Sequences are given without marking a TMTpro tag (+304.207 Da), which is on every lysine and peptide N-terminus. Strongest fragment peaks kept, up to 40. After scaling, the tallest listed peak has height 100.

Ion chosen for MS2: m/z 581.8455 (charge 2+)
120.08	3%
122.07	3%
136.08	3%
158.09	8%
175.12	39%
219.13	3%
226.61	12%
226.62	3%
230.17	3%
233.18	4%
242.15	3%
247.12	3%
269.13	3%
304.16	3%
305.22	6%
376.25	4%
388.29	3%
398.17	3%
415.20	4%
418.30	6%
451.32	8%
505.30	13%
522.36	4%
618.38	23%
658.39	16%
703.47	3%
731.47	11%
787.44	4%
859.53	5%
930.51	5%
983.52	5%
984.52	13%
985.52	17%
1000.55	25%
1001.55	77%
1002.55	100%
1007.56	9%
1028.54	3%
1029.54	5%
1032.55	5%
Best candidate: AELLQER
ID confidence: leaning
Other candidates: AEIIQER - doubtful
Mass alone cannot separate the I and L versions.
Measured neutral mass: 1161.676 Da
Annotation (top candidate): y1-17 at 158.09, y1 at 175.12, y2 at 304.16, intact tag at 305.22, b1 at 376.25, y3-17 at 415.20, b2 at 505.30, b3 at 618.38, y5 at 658.39, a4 at 703.47, b4 at 731.47, y6 at 787.44, b5 at 859.53

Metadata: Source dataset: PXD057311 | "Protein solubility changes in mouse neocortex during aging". The sample analysed here came from Mus musculus. Sample conditions: run type: fraction series; material: neocortex; fraction: basic pH fraction 54. Digestion enzyme: trypsin. Data were collected with HCD fragmentation on Orbitrap Exploris 480.